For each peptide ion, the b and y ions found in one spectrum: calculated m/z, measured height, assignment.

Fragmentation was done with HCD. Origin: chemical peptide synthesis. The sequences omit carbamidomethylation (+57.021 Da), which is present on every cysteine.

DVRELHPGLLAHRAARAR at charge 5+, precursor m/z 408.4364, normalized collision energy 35
175.119 = 7 = y_1 | 215.103 = 2 = b_2 | 246.156 = 2 = y_2 | 272.669 = 2 = y_5^2+ | 279.835 = 1 = y_7^3+ | 303.514 = 3 = y_8^3+ | 341.209 = 10 = y_9^3+ | 350.720 = 2 = y_6^2+
371.204 = 7 = b_3 | 375.698 = 7 = b_6^2+ | 378.904 = 14 = y_10^3+ | 397.911 = 86 = y_11^3+ | 419.249 = 6 = y_7^2+ | 430.262 = 100 = y_12^3+ | 452.735 = 2 = b_8^2+ | 454.768 = 16 = y_8^2+
500.246 = 28 = b_4 | 509.277 = 2 = b_9^2+ | 511.310 = 24 = y_9^2+ | 544.331 = 2 = y_5 | 567.852 = 12 = y_10^2+ | 596.363 = 45 = y_11^2+ | 613.330 = 36 = b_5 | 644.889 = 3 = y_12^2+
750.389 = 10 = b_6

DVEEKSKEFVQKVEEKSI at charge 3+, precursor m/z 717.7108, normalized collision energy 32
132.102 = 31 = y_1 | 215.103 = 100 = b_2 | 219.134 = 89 = y_2 | 344.145 = 44 = b_3 | 347.229 = 28 = y_3 | 416.742 = 8 = y_7^2+ | 473.188 = 14 = b_4 | 476.271 = 17 = y_4
480.772 = 6 = y_8^2+ | 530.306 = 6 = y_9^2+ | 546.764 = 8 = b_9^2+ | 596.298 = 8 = b_10^2+ | 603.840 = 8 = y_10^2+ | 605.314 = 19 = y_5 | 660.328 = 11 = b_11^2+ | 668.361 = 17 = y_11^2+
688.315 = 11 = b_6 | 704.383 = 28 = y_6 | 724.375 = 22 = b_12^2+ | 732.409 = 8 = y_12^2+ | 773.909 = 17 = b_13^2+ | 775.925 = 14 = y_13^2+ | 816.410 = 8 = b_7 | 832.477 = 25 = y_7
838.430 = 14 = b_14^2+ | 839.972 = 14 = y_14^2+ | 902.952 = 17 = b_15^2+ | 904.494 = 19 = y_15^2+ | 945.452 = 11 = b_8 | 960.536 = 19 = y_8 | 966.999 = 19 = b_16^2+ | 969.015 = 14 = y_16^2+
1010.515 = 3 = b_17^2+ | 1059.604 = 3 = y_9 | 1092.521 = 6 = b_9 | 1191.589 = 8 = b_10

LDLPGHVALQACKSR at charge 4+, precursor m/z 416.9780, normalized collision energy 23
229.118 = 14 = b_2 | 390.246 = 1 = y_3 | 390.545 = 6 = y_10^3+ | 409.552 = 3 = y_11^3+ | 431.732 = 2 = y_7^2+ | 441.903 = 100 = y_12^3+ | 467.250 = 6 = y_8^2+ | 479.598 = 35 = y_13^3+
516.785 = 6 = y_9^2+ | 517.940 = 22 = y_14^3+ | 550.277 = 2 = y_4 | 585.314 = 4 = y_10^2+ | 613.825 = 8 = y_11^2+ | 621.314 = 4 = y_5 | 662.351 = 31 = y_12^2+ | 749.372 = 2 = y_6
933.493 = 1 = y_8

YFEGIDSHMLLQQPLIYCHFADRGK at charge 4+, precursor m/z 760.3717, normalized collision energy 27
147.113 = 3 = y_1 | 159.092 = 3 = y_4^3+ | 311.139 = 58 = b_2 | 360.235 = 9 = y_3 | 415.717 = 5 = y_7^2+ | 440.182 = 8 = b_3 | 475.206 = 3 = b_8^2+ | 475.262 = 3 = y_4
492.919 = 8 = y_12^3+ | 495.732 = 3 = y_8^2+ | 497.203 = 5 = b_4 | 540.726 = 2 = b_9^2+ | 546.299 = 6 = y_5 | 577.264 = 11 = y_9^2+ | 633.806 = 11 = y_10^2+ | 690.348 = 3 = y_11^2+
693.368 = 9 = y_6 | 717.840 = 3 = b_12^2+ | 738.874 = 83 = y_12^2+ | 743.047 = 3 = y_18^3+ | 772.058 = 12 = y_19^3+ | 781.869 = 3 = b_13^2+ | 802.904 = 8 = y_13^2+ | 810.400 = 16 = y_20^3+
830.427 = 8 = y_7 | 848.095 = 6 = y_21^3+ | 866.933 = 11 = y_14^2+ | 867.102 = 58 = y_22^3+ | 910.116 = 100 = y_23^3+ | 923.475 = 19 = y_15^2+ | 949.405 = 2 = b_8 | 959.139 = 28 = y_24^3+
980.017 = 17 = y_16^2+ | 990.457 = 12 = y_8 | 1045.537 = 12 = y_17^2+ | 1080.446 = 3 = b_9 | 1114.067 = 5 = y_18^2+ | 1153.521 = 14 = y_9 | 1157.583 = 3 = y_19^2+ | 1193.530 = 8 = b_10
1215.096 = 3 = y_20^2+ | 1266.605 = 5 = y_10 | 1306.614 = 3 = b_11 | 1379.689 = 2 = y_11 | 1434.672 = 2 = b_12 | 1476.742 = 8 = y_12 | 1562.731 = 2 = b_13

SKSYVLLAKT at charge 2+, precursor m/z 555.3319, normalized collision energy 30
120.066 = 6 = y_1 | 216.134 = 79 = b_2 | 248.160 = 35 = y_2 | 303.166 = 15 = b_3 | 319.198 = 21 = y_3 | 432.282 = 15 = y_4 | 466.230 = 4 = b_4 | 495.803 = 4 = b_9^2+
511.816 = 12 = y_9^2+ | 545.366 = 21 = y_5 | 565.298 = 15 = b_5 | 644.434 = 15 = y_6 | 678.382 = 19 = b_6 | 791.466 = 19 = b_7 | 807.497 = 23 = y_7 | 862.503 = 37 = b_8
894.529 = 100 = y_8 | 990.598 = 2 = b_9

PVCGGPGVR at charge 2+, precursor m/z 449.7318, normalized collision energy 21
175.119 = 3 = y_1 | 197.128 = 38 = b_2 | 351.671 = 10 = y_7^2+ | 357.159 = 15 = b_3 | 401.205 = 7 = y_8^2+ | 414.181 = 1 = b_4 | 428.262 = 3 = y_4 | 471.202 = 2 = b_5
485.283 = 4 = y_5 | 542.305 = 26 = y_6 | 702.335 = 100 = y_7 | 724.345 = 2 = b_8 | 801.404 = 12 = y_8

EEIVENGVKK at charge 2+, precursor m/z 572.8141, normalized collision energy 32
147.113 = 13 = y_1 | 259.092 = 70 = b_2 | 275.208 = 20 = y_2 | 372.177 = 19 = b_3 | 374.276 = 2 = y_3 | 387.229 = 16 = y_7^2+ | 431.298 = 11 = y_4 | 443.771 = 26 = y_8^2+
471.245 = 5 = b_4 | 508.293 = 6 = y_9^2+ | 545.341 = 33 = y_5 | 674.383 = 83 = y_6 | 773.452 = 100 = y_7 | 886.536 = 49 = y_8 | 998.515 = 2 = b_9 | 1015.578 = 3 = y_9